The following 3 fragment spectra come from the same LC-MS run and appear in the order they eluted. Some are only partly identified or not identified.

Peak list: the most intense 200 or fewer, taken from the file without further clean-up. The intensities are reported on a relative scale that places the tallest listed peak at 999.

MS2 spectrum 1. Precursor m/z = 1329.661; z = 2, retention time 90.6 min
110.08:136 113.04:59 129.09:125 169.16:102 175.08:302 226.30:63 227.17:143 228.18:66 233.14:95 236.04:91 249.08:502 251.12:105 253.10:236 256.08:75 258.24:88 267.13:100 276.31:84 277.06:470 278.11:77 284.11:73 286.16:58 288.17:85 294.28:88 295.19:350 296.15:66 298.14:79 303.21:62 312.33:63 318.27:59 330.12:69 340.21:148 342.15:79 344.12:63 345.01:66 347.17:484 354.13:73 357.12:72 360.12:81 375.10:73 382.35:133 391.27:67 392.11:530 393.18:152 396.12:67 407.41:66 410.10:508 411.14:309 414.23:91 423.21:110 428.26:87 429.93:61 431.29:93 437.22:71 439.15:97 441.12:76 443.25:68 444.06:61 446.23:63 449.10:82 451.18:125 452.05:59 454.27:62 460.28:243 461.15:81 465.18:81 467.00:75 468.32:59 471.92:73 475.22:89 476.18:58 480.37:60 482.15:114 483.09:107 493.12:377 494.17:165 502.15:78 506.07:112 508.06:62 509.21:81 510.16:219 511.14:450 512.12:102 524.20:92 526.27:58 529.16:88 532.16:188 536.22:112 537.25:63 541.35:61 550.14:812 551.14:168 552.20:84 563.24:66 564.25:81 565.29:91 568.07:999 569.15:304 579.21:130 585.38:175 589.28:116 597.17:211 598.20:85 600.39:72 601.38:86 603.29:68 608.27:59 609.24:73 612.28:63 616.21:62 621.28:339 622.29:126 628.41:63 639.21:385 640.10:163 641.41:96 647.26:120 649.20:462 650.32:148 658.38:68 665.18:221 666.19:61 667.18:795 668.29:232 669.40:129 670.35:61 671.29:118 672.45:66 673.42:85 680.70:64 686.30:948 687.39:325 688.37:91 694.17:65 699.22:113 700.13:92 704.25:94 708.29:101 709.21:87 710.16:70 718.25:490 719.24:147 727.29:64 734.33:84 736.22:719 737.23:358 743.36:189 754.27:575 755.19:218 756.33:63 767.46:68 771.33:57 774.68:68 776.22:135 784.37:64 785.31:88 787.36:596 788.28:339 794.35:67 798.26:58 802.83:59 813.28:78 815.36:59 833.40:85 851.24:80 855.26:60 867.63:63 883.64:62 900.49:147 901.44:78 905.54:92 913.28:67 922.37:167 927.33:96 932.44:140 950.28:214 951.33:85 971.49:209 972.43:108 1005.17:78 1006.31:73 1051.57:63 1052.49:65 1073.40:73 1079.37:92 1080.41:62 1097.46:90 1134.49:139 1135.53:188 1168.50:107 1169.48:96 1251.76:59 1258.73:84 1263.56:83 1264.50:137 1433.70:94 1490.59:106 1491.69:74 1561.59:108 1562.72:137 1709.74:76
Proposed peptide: (+42.01)-DHDTGVSPVFAGGIEYAITPEIATR (confidence 90%)
Chemical formula: C118H180N30O40
Backbone bonds with an ion: 21 of 24
Precursor neutral mass: 2657.307 Da
Peak identities: 110.08 -> immonium H; 175.08 -> y1; 267.13 -> a2; 277.06 -> b2-H2O; 295.19 -> b2; 330.12 -> y3-NH3; 347.17 -> y3; 392.11 -> b3-H2O; 393.18 -> b3-H2O M+1; 410.10 -> b3; 443.25 -> y4-NH3; 460.28 -> y4; 461.15 -> y4 M+1; 493.12 -> b4-H2O; 494.17 -> b4-H2O M+1; 511.14 -> b4; 512.12 -> b4 M+1; 550.14 -> b5-H2O; 551.14 -> b5-H2O M+1; 568.07 -> b5; 569.15 -> b5 M+1; 589.28 -> y5; 639.21 -> a6; 649.20 -> b6-H2O; 650.32 -> b6-H2O M+1; 667.18 -> b6; 686.30 -> y6; 687.39 -> y6 M+1; 736.22 -> b7-H2O; 737.23 -> b7-H2O M+1; 754.27 -> b7; 755.19 -> b7 M+1; 787.36 -> y7; 788.28 -> y7 M+1; 833.40 -> b8-H2O; 851.24 -> b8; 900.49 -> y8; 901.44 -> y8 M+1; 922.37 -> a9; 932.44 -> b9-H2O; 950.28 -> b9; 951.33 -> b9 M+1; 971.49 -> y9; 972.43 -> y9 M+1; 1079.37 -> b10-H2O; 1097.46 -> b10; 1134.49 -> y10; 1168.50 -> b11; 1169.48 -> b11 M+1; 1263.56 -> y11; 1264.50 -> b13-H2O; 1433.70 -> y13

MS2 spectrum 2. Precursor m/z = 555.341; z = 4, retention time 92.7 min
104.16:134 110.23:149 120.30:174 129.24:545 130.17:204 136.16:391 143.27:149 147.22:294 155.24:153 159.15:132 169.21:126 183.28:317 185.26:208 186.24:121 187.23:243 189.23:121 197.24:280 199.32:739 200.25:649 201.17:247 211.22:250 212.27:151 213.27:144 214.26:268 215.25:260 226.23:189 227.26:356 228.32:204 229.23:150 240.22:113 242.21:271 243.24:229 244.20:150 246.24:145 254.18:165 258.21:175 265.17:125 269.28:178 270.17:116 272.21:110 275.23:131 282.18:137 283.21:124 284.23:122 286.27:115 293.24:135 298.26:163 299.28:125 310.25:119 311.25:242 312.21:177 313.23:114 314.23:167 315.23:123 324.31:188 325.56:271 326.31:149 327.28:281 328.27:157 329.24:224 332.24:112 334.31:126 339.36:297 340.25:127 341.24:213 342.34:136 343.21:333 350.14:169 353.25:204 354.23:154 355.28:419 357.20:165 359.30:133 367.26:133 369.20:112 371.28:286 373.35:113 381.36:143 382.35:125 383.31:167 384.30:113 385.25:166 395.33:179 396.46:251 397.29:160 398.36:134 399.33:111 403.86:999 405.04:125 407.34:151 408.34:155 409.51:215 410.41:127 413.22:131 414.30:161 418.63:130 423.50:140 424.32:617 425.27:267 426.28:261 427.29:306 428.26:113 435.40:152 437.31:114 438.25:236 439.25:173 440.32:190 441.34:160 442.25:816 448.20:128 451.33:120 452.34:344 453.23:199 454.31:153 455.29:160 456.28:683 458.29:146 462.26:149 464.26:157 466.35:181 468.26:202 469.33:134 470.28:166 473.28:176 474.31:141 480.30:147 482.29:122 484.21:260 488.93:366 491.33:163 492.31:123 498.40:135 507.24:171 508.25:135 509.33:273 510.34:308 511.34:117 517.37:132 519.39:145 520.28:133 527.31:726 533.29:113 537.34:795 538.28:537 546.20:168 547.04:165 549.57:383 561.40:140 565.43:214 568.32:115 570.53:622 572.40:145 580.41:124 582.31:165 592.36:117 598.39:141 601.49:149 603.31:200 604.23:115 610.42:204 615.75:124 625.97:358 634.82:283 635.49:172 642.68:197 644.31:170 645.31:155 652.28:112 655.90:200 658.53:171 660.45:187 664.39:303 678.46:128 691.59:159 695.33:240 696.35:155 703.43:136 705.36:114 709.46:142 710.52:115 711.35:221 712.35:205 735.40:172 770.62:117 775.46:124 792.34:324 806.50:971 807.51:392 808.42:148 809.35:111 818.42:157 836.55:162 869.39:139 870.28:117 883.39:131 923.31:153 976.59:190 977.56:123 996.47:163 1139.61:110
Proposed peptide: LIKPLLGTLEYGLPHVNLVK with an M+1 precursor (confidence 99%)
Chemical formula: C106H177N25O26
Backbone bonds with an ion: 15 of 19
Precursor neutral mass: 2217.335 Da (M+1 peak)
Peak identities: 110.23 -> immonium H; 136.16 -> immonium Y; 147.22 -> y1; 199.32 -> a2; 227.26 -> b2; 246.24 -> y2; 355.28 -> b3; 359.30 -> y3; 403.86 -> y7++; 452.34 -> b4; 473.28 -> y4; 488.93 -> y9++; 549.57 -> b15+++; 565.43 -> b5; 570.53 -> y10++; 572.40 -> y5; 678.46 -> b6; 709.46 -> y6; 770.62 -> y14++; 806.50 -> y7; 807.51 -> y7 M+1; 836.55 -> b8; 976.59 -> y9; 977.56 -> y9 M+1; 1139.61 -> y10

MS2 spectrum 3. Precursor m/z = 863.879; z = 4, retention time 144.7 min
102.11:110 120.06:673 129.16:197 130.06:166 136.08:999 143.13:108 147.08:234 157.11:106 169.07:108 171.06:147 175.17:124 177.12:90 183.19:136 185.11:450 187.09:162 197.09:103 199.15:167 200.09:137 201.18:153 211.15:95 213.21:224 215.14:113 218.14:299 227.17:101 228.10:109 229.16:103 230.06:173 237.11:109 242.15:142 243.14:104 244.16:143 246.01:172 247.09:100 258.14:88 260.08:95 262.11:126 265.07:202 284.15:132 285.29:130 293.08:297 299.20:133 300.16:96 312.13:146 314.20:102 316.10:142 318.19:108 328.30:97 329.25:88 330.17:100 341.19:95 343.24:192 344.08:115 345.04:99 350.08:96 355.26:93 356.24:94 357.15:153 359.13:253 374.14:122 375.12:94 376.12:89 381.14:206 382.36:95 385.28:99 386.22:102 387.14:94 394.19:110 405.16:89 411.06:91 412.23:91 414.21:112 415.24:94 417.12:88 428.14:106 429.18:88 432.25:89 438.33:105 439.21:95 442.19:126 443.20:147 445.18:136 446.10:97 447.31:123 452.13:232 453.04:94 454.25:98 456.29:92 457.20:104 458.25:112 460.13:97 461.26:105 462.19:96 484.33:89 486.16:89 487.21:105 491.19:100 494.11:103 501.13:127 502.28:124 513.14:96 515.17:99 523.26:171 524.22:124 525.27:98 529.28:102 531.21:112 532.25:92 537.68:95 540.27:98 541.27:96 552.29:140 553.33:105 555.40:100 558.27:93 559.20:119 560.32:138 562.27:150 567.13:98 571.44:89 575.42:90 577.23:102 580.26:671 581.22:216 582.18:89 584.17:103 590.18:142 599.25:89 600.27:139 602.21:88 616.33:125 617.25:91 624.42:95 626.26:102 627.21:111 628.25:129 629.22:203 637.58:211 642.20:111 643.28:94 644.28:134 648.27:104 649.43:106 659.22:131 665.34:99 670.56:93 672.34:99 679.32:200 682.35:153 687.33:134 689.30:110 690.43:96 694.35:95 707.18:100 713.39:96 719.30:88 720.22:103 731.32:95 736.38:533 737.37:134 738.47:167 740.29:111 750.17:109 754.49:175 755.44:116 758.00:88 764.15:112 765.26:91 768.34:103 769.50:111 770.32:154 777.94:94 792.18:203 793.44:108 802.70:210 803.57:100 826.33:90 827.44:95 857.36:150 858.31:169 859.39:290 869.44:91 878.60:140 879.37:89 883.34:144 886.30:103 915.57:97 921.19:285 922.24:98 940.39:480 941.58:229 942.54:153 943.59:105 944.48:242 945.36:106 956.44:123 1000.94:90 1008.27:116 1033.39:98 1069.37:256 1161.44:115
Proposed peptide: NDRDGAYESN(+0.98)GDGFGLSATYEYEGFGVGAAYAK (confidence 80%); or NDRDGAYESNGDGFGLSATYEYEGFGVGAAYAK with an M+1 precursor (confidence 5%); or other (confidence 15%)
Precursor neutral mass: 3451.487 Da
Peak identities, taking the likeliest candidate: 120.06 -> immonium F; 136.08 -> immonium Y; 147.08 -> y1; 218.14 -> y2; 230.06 -> b2; 381.14 -> y3; 452.13 -> y4; 453.04 -> y4 M+1; 501.13 -> b4; 523.26 -> y5; 562.27 -> y6-H2O or b10++; 580.26 -> y6; 581.22 -> y6 M+1; 629.22 -> b6; 679.32 -> y7; 736.38 -> y8; 737.37 -> y8 M+1; 792.18 -> b7; 940.39 -> y10; 941.58 -> y10 M+1; 1008.27 -> b9; 1069.37 -> y11

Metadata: Derived from Salmonella phage SPN3US. Recorded for this sample: material: cells; medium: M9CA medium with glucose. Peptides were generated by digestion with trypsin. Note that the instrument was Orbitrap Fusion Lumos. The fragment scans are low resolution (about ±0.5 m/z).